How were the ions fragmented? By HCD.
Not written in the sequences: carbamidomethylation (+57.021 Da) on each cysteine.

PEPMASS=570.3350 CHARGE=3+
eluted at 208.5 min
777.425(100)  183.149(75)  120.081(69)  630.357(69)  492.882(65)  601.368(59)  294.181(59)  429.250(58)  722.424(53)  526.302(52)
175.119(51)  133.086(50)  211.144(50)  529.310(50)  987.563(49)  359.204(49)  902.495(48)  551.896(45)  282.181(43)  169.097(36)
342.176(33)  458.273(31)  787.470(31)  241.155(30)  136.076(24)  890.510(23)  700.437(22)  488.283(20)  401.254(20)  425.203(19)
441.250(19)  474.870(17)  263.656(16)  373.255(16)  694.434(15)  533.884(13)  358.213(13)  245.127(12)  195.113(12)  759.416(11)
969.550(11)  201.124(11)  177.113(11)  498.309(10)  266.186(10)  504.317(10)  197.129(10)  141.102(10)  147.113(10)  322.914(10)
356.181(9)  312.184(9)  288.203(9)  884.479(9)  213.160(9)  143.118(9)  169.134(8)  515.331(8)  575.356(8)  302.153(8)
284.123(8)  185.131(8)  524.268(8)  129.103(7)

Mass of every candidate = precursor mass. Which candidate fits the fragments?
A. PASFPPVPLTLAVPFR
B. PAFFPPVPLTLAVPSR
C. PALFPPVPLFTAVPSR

C. Number of matched b and y ions: 2 for A, 6 for B and 13 for C.

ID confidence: confident, 99%
Fragment annotation:
| m/z | ion |
|---|---|
| 777.425 | y7 |
| 183.149 | internal PL-CO |
| 120.081 | imm. F |
| 630.357 | y6 |
| 294.181 | internal PPV |
| 429.250 | b4 |
| 722.424 | b7 |
| 526.302 | b5 |
| 175.119 | y1 |
| 211.144 | internal PL |
| 529.310 | y5 |
| 987.563 | y9 |
| 359.204 | y3 |
| 282.181 | b3 |
| 169.097 | b2 |
| 342.176 | y3-NH3 |
| 458.273 | y4 |
| 890.510 | y8 |
| 401.254 | a4 |
| 441.250 | y4-NH3 |
| 358.213 | internal LFP |
| 245.127 | y2-NH3 |
| 195.113 | internal PP |
| 759.416 | y7-H2O |
| 969.550 | y9-H2O |
| 498.309 | a5 |
| 504.317 | internal PPVPL |
| 197.129 | internal PV |
| 141.102 | a2 |
| 169.134 | internal PV-CO |